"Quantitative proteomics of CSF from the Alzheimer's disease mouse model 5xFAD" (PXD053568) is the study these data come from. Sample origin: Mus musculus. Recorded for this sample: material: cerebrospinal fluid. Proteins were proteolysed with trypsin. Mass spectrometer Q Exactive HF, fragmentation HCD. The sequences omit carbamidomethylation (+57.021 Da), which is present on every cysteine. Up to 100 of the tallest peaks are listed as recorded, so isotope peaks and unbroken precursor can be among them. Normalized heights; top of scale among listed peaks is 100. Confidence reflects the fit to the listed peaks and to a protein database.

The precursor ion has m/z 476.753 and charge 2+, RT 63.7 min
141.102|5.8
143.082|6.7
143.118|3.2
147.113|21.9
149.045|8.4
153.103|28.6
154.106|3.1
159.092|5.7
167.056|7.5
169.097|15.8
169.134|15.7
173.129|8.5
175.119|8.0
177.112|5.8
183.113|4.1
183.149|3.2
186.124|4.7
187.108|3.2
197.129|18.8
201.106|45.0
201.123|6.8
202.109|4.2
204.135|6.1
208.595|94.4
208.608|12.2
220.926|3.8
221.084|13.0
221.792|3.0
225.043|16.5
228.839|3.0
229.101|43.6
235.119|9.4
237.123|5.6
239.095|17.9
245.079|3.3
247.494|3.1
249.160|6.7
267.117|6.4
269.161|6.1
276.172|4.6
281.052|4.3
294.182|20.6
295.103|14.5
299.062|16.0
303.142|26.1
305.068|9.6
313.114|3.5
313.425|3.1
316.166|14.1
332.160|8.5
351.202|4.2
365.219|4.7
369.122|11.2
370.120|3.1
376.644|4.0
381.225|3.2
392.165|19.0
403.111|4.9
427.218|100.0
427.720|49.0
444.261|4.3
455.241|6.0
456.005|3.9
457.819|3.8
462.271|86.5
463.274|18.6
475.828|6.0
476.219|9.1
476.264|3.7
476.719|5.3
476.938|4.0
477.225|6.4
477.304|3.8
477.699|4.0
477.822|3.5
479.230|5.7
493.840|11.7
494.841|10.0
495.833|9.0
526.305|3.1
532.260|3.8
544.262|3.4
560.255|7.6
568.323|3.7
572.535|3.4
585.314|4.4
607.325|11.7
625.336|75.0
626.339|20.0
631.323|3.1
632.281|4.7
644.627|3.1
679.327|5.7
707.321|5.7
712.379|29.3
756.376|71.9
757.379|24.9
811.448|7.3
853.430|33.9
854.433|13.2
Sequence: VPMYPAFK - high
PTMs: none
Backbone bonds with an ion: 7 of 7
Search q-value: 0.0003
Termini: one end was not made by the enzyme
Residues the ladder does not order: none
Marked peaks: 427.218 y7 2+; 462.271 y4; 625.336 y5; 756.376 y6; 427.720 y7 2+ isotope; 853.430 y7; 757.379 y6 isotope; 147.113 y1; 294.182 y2; 626.339 y5 isotope; 392.165 internal PMY; 197.129 b2; 463.274 y4 isotope; 169.134 a2; 316.166 internal PAF; 854.433 y7 isotope; 332.160 internal YPA; 560.255 internal PMYPA; 479.230 internal YPAF; 707.321 internal PMYPAF; 365.219 y3; 276.172 y2-H2O; 444.261 y4-H2O